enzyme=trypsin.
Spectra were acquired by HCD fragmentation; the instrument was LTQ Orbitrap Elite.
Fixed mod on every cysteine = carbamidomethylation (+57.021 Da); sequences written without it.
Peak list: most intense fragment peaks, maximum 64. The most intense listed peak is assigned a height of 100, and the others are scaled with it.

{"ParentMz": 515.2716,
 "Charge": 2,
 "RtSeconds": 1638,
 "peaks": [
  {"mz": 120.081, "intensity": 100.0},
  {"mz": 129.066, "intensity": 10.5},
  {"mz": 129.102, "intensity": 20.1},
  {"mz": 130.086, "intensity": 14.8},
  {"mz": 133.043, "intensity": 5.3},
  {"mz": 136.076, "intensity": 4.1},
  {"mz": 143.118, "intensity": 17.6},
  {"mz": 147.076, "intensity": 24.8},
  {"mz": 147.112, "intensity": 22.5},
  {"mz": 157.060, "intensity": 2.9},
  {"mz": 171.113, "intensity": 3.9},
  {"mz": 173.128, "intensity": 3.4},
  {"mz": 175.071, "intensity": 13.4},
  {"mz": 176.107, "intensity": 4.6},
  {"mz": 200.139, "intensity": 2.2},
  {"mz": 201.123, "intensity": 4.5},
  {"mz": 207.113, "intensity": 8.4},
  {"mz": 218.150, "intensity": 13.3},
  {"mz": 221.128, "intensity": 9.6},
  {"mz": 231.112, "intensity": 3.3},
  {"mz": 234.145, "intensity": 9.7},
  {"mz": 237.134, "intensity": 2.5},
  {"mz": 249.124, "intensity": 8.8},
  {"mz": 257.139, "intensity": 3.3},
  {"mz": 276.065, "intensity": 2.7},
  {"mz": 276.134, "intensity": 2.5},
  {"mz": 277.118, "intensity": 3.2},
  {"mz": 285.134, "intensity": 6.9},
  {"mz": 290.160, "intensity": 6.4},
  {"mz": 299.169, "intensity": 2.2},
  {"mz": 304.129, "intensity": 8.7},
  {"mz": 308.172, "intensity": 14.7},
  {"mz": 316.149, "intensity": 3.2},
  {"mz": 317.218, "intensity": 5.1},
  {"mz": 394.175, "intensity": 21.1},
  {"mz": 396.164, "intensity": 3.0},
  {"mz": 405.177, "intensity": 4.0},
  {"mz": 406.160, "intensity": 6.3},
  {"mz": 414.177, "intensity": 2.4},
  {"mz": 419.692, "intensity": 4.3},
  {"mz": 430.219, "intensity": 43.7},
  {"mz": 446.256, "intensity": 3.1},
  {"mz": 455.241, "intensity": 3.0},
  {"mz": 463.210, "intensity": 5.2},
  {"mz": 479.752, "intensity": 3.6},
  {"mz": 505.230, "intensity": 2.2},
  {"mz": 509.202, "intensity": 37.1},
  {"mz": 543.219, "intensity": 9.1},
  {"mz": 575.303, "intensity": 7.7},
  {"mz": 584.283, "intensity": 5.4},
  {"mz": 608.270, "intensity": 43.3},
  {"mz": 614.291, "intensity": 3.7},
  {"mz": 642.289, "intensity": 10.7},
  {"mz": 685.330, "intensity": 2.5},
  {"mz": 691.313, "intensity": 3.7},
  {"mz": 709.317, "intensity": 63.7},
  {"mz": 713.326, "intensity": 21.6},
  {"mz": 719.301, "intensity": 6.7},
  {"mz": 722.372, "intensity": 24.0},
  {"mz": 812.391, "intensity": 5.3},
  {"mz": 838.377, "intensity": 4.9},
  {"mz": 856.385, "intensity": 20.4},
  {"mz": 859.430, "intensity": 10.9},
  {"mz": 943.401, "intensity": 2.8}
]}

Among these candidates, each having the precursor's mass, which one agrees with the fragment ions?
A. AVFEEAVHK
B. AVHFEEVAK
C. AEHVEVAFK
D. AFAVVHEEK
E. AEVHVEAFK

Pick B, AVHFEEVAK.

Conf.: 99%
Ions assigned:
120.08	imm F
430.22	y7^2
722.37	y6
147.11	y1
713.33	b6
129.10	y1-H2O
143.12	a2
130.09	y1-NH3
308.17	b3
218.15	y2
859.43	y7
543.22	int(HFEE)
249.12	int(FE-CO)
575.30	y5
285.13	int(HF)
290.16	b3-H2O
406.16	int(FEE)
584.28	b5
812.39	b7
317.22	y3
201.12	y2-NH3
171.11	b2
479.75	y8^2
257.14	int(HF-CO)
277.12	int(FE)
446.26	y4
455.24	b4
396.16	int(HFE-H2O)
237.13	int(VH)
685.33	a6
414.18	int(HFE)
505.23	int(FEEV)
200.14	y2-H2O